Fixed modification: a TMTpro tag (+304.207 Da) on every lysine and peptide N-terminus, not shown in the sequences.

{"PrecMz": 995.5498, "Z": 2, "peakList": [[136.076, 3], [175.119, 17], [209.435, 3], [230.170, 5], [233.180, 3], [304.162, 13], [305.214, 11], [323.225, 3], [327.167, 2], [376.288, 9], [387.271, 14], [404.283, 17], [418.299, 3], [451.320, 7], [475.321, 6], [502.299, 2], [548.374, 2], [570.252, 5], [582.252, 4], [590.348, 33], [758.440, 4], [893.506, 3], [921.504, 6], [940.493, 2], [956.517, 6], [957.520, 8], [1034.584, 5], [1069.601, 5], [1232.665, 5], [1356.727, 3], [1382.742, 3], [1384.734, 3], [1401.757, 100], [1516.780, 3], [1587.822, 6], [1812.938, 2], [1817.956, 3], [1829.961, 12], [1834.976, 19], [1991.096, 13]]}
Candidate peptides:
1. VADPAYLPTQQDVLR - high
Mods: only the fixed ones
Chemical formula: C83[13C]7H145N21[15N]2O27
Calculated mass: 1989.0856 Da
Bond coverage: 9 of 14
Protein match: Guanine nucleotide-binding protein G(q) subunit alpha (GNAQ, P50148)
Protein positions: 167-181
Measured neutral mass: 1989.085 Da
Residues whose order the peaks leave open: P4-A5, P8-Q11, V13-L14
What each peak is: 136.076 = Y immonium | 175.119 = y1 | 305.214 = cleaved tag | 327.167 = PTQ internal | 376.288 = a1 | 387.271 = y3 | 404.283 = b1 | 475.321 = b2 | 502.299 = y4 | 570.252 = PTQQD internal | 590.348 = b3 | 758.440 = b5 | 893.506 = a6 | 921.504 = b6 | 956.517 = y8 | 1034.584 = b7 | 1069.601 = y9 | 1382.742 = y12-H2O

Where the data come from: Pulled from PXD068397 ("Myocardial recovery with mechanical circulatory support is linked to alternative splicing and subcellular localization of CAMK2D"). Derived from Homo sapiens. Enzyme: trypsin. The peptides were measured on Q Exactive HF-X. Fragment peaks have been charge-reduced to 1+ wherever their charge could be determined.